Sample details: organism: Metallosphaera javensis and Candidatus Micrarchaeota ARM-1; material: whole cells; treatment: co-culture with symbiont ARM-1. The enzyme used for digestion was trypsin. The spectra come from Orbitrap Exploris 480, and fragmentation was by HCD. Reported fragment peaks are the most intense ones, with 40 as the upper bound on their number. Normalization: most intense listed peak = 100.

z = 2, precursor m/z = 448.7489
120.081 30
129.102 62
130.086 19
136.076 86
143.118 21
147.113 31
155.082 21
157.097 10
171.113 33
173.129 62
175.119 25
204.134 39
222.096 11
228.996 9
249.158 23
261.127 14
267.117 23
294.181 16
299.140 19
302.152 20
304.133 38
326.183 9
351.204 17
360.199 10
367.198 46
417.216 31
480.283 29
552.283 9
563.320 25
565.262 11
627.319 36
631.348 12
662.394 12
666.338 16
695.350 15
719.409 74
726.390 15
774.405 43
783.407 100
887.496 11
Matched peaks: 147.113 (y1 +K); 204.134 (y2 +G); 480.283 (y4 +YL); 627.319 (y5 +M[Oxidation]); 726.390 (y6 +V); 783.407 (y7 +G); 171.113 (b2 +IG); 417.216 (b4 +VM[Oxidation]); 129.102 (y1-H2O); 130.086 (y1-NH3); 563.320 (y5-CH4SO); 719.409 (y7-CH4SO); 143.118 (a2); 304.133 (internal GVM[Oxidation]); 136.076 (imm(Y))
Likeliest peptide: IGVM[Oxidation]YLGK
Certainty: 98%
Competing matches: n/a
Elemental formula: C41H69N9O11S
Share of listed intensity explained: 56%
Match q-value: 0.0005
Observed mass: 895.483 Da
Stretches of unproven order: Y5-L6